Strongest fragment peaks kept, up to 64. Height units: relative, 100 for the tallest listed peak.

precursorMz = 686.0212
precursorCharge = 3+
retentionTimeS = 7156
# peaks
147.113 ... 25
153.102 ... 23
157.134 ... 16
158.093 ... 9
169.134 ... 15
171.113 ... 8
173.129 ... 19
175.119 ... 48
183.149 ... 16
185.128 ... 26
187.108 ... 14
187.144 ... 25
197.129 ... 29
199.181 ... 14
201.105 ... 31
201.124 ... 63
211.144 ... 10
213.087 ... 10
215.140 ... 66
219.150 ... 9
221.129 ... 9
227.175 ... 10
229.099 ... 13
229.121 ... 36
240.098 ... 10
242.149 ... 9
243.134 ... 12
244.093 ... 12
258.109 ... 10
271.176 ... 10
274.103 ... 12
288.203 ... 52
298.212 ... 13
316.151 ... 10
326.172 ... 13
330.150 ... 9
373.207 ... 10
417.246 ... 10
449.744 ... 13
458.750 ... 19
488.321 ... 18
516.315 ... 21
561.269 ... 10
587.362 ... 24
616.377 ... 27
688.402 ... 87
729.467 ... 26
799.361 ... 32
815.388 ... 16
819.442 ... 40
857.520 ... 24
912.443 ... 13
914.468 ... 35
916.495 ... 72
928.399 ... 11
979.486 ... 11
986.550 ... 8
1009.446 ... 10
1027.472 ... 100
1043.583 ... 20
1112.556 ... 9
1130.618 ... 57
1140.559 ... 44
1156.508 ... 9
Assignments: 158.093 (y1-NH3), 171.113 (internal-AV), 175.119 (y1), 183.149 (internal-LP-CO), 201.105 (internal-PM-CO), 201.124 (a2), 211.144 (internal-LP), 213.087 (internal-DP), 229.099 (internal-PM), 229.121 (b2), 271.176 (y2-NH3), 288.203 (y2), 316.151 (b3), 326.172 (internal-PDL), 330.150 (internal-PMT), 417.246 (y3), 449.744 (y8-H2O++), 458.750 (y8++), 516.315 (y4), 688.402 (y6), 815.388 (b7), 819.442 (y7), 912.443 (b8), 914.468 (y16++), 916.495 (y8), 1027.472 (b9), 1112.556 (a10), 1140.559 (b10)
Match: VESIDRDPDLPMTAVEIR (secure, 99%)
Modified residues: none
Theoretical neutral mass: 2055.0307 Da
Precursor mass error: +5.4 ppm
Cleavages seen: 12 of 17
Protein match: Neuronal immunoglobulin domain-containing protein rig-3 (rig-3, Q18806)
Residues: 367-384
Species: Caenorhabditis elegans
Measured neutral mass: 2055.042 Da
Order not fixed by the main ion series: V1-E2, I4-D7, T13-A14
Probable second peptide in the scan: EISGEQLQSILR/2 at m/z 686.88, with 243.134 (b2), 488.321 (y4), 616.377 (y5), 729.467 (y6), 857.520 (y7), 1043.583 (y9), 1130.618 (y10)

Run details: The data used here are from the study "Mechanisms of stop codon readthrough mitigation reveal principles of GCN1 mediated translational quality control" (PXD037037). The study's record names Caenorhabditis elegans and Homo sapiens. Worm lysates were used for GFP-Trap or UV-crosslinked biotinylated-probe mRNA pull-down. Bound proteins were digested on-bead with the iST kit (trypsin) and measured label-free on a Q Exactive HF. Peptides were generated by digestion with trypsin. Instrument = Q Exactive HF; fragmentation = HCD.